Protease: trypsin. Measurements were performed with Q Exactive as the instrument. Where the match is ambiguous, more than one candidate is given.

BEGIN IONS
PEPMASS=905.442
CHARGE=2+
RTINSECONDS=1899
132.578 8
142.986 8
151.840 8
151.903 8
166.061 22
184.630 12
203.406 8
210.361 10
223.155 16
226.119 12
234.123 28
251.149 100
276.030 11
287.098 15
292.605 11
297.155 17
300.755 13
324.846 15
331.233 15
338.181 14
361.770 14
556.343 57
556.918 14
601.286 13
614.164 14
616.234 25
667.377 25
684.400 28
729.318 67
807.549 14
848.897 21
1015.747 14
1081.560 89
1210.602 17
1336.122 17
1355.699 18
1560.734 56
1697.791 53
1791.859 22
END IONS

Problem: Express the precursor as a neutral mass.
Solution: Neutral mass: 1808.869 Da; formula: (m/z − 1.00728) × 2.

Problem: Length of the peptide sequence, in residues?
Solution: The peptide has 16 residues.

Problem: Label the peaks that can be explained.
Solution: {"b_2+": 251.149, "y_10+": 1081.560, "b_6+": 729.318, "y_5+": 556.343, "y_6+": 684.400, "y_6-NH3+": 667.377, "y_15++": 848.897, "internal PQA": 297.155, "y_11+": 1210.602, "a_2+": 223.155, "y_3+": 331.233, "b_3+": 338.181, "internal PQ": 226.119}

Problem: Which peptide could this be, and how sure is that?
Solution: IHSDFEPQGDQPQAIK
Match probability: 99%

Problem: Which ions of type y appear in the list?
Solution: y3, y5, y6, y10, y11 and y15.

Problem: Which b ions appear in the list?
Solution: b2, b3 and b6.